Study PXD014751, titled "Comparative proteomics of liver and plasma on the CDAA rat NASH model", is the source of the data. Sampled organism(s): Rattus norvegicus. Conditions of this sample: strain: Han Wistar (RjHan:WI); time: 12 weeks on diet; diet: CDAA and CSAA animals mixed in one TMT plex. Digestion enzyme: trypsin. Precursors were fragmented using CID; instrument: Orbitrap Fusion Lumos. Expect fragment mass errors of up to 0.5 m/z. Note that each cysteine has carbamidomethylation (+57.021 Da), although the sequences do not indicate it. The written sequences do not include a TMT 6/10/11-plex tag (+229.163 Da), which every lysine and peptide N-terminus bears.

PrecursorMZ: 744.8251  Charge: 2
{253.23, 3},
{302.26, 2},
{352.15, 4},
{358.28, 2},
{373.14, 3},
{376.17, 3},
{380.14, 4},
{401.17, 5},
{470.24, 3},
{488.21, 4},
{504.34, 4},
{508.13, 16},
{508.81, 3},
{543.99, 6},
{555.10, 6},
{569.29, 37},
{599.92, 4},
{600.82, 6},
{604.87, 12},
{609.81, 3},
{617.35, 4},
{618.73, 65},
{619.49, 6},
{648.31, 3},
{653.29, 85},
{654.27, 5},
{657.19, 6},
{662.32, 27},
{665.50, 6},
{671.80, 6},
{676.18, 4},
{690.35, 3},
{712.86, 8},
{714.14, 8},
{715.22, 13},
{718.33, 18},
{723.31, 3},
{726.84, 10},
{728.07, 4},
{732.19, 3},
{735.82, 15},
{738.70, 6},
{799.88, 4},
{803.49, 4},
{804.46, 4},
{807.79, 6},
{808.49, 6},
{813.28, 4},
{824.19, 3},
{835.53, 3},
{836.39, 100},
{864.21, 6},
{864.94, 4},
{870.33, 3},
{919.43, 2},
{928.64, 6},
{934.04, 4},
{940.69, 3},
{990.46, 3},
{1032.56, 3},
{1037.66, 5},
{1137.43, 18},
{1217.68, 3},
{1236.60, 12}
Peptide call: QCTGCPGM[+15.9949]VSF - good
Modifications: oxidation on M8
Elemental formula: C58[13C]4H98N15[15N]O20S3
Theoretical neutral mass: 1487.6410 Da
Precursor mass error: -3.6 ppm
Explained intensity: 40%
Bond coverage: 7 of 10
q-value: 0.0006
Protein match: Cystathionine gamma-lyase (Cth, P18757)
Protein positions: 305-315
Organism: Rattus norvegicus
Measured neutral mass: 1487.636 Da
Cleavage: one end was not made by the enzyme
Annotation:
253.23,y2 +SF
352.15,y3 +V
653.29,y6 +PGM[+15.9949]
813.28,y7 +C
870.33,y8 +G
358.28,b1 +Q
836.39,b5
990.46,b7 +PG
1137.43,b8 +M[+15.9949]
1236.60,b9 +V
648.31,a4
735.82,precursor-H2O++
654.27,y6 iso1